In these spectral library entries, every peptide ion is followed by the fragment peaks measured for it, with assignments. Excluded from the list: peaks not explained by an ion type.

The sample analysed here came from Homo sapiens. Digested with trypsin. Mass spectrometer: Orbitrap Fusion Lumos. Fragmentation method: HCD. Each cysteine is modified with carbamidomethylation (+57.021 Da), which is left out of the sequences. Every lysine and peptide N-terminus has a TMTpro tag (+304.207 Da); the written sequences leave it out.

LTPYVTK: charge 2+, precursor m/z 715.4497
305.214; 0.23 whole tag
390.304; 0.24 a1+
418.299; 0.70 b1+
451.320; 0.29 y1+
461.240; 0.07 TPYV internal
491.351; 0.11 a2+
501.336; 0.08 b2-H2O+
519.346; 0.83 b2+
552.368; 0.53 y2+
651.436; 0.25 y3+
706.447; 0.07 parent-H2O++
751.467; 0.05 a4+
779.462; 0.20 b4+
814.500; 0.08 y4+
850.535; 0.09 a5+
878.531; 0.29 b5+
893.543; 0.05 y5-H2O+
911.552; 1.00 y5+
979.579; 0.11 b6+
994.590; 0.04 y6-H2O+
1012.600; 0.47 y6+
Certainty: high, 99%

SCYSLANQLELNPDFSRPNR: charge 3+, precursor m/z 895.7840
175.119; 0.26 y1+
305.214; 0.20 whole tag
386.215; 0.30 y3+
388.712; 1.00 y6++
392.247; 0.09 b1+
494.751; 0.16 y8++
495.253; 0.17 y8++ 13C
552.276; 0.13 b2+
608.315; 0.21 y10++
715.341; 0.13 b3+
759.389; 0.23 y6-NH3+
776.416; 0.26 y6+
784.362; 0.12 b4-H2O+
802.373; 0.19 b4+
887.463; 0.11 a5+
890.113; 0.16 parent-NH3+++
890.445; 0.41 parent-NH3+++ 13C
915.457; 0.20 b5+
971.471; 0.22 y8-NH3+
986.493; 0.35 b6+
988.497; 0.18 y8+
1085.513; 0.16 y9-NH3+
1100.535; 0.19 b7+
1102.539; 0.14 y9+
1228.589; 0.16 b8+
1327.640; 0.09 y11-NH3+
1440.734; 0.12 y12-NH3+
1470.718; 0.14 b10+
Certainty: high, 99%